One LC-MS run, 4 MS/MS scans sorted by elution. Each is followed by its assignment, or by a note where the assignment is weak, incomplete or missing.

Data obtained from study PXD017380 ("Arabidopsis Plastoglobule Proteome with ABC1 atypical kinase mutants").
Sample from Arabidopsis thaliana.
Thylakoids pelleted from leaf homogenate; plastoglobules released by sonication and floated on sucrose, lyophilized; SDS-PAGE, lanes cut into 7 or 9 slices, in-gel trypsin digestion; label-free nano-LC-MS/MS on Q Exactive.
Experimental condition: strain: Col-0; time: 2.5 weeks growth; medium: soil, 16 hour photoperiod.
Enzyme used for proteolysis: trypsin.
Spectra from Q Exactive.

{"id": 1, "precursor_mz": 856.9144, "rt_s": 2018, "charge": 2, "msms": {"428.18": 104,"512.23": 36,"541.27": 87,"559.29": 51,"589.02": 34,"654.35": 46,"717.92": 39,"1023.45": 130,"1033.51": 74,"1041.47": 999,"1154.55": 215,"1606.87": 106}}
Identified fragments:
| m/z | ion |
|---|---|
| 1041.47 | y8 |
| 1154.55 | y9 |
| 559.29 | b5 |
| 1023.45 | y8-H2O |
| 512.23 | y8-H2O 2+ |
Proposed peptide: IKEMGITEDEWYAK [uncertain]

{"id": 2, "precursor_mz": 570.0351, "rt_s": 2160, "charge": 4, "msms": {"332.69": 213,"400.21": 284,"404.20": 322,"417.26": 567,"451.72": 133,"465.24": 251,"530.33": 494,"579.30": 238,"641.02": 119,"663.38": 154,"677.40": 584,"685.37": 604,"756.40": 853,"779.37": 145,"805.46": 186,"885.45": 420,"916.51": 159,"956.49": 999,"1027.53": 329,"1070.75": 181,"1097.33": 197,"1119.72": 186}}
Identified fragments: -
Proposed peptide: unknown

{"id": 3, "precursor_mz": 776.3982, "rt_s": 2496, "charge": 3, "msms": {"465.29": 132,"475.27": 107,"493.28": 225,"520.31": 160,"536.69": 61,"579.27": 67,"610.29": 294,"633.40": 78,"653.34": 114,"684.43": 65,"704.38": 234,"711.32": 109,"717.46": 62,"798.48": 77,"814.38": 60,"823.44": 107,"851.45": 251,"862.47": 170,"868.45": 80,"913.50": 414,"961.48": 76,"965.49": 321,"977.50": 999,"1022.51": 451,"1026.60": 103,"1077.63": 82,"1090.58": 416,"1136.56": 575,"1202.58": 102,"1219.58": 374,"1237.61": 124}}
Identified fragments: -
Proposed peptide: unassigned

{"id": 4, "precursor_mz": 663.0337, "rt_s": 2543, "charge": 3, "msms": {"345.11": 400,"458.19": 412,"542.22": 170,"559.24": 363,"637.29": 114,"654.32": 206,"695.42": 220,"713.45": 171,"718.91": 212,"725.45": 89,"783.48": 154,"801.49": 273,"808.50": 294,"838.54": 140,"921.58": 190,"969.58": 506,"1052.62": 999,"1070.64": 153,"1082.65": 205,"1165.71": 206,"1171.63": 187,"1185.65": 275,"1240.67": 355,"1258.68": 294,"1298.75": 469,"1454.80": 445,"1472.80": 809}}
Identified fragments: -
Proposed peptide: unassigned